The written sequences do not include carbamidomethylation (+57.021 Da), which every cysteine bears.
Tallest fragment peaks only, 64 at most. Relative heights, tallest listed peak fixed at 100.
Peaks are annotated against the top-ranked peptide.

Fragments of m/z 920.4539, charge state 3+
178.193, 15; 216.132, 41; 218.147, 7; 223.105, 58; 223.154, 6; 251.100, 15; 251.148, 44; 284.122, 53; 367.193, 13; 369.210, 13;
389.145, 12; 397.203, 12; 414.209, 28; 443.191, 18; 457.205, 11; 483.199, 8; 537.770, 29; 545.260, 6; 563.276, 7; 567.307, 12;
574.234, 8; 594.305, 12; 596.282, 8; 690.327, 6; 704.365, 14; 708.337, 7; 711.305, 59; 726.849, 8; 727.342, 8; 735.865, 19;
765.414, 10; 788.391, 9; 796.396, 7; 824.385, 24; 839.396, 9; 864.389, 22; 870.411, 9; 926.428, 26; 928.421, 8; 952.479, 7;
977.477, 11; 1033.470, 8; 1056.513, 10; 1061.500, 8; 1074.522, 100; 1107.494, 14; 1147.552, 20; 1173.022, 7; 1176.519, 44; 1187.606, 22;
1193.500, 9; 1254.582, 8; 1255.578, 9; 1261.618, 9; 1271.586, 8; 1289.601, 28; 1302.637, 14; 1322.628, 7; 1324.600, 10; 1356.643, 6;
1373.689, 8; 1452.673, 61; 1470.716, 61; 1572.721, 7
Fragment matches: {"216.132": "int. SK", "223.105": "a2", "251.100": "b2", "284.122": "int. PAD", "367.193": "y3", "389.145": "int. CLD", "397.203": "int. DIPA", "483.199": "int. PPQC", "537.770": "y9++", "545.260": "b5-H2O", "563.276": "b5", "567.307": "y5", "594.305": "y10++", "596.282": "int. PPQCL", "704.365": "y6", "708.337": "int. PLCHTV", "711.305": "int. PPQCLD", "726.849": "y13-H2O++", "727.342": "y13-NH3++", "735.865": "y13++", "788.391": "b7", "864.389": "y7", "977.477": "y8", "1056.513": "y9-H2O", "1061.500": "b9", "1074.522": "y9", "1147.552": "b20++", "1176.519": "b10", "1187.606": "y10", "1261.618": "a11", "1271.586": "b11-H2O", "1289.601": "b11", "1302.637": "y11", "1356.643": "y12-NH3", "1373.689": "y12", "1470.716": "y13", "1572.721": "b14"}
Call: SYSKPPQCLDIPADLPLCHTVGYK - 99%
Elemental formula: C123H191N31O37S2
Error: -2.2 ppm
Explained intensity: 67%
Protein match: Secreted frizzled-related protein 5 (SFRP5, Q5T4F7)
Location: 46-69
Precursor neutral mass: 2758.340 Da
Order not fixed by the main ion series: S1-Y2, S3-P5, P6-Q7, C8-L9, G22-K24

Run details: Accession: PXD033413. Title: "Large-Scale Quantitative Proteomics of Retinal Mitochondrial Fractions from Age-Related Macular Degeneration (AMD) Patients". Organism of origin: Homo sapiens. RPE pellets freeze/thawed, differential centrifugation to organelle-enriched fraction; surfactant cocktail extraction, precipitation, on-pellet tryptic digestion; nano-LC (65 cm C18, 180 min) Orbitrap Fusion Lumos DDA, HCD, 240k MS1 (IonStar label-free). Experimental condition: material: retinal pigment epithelium, organelle-enriched fraction; clinical group: no AMD (Minnesota Grading System stage 1). Digestion: trypsin. Instrument | Orbitrap Fusion Lumos.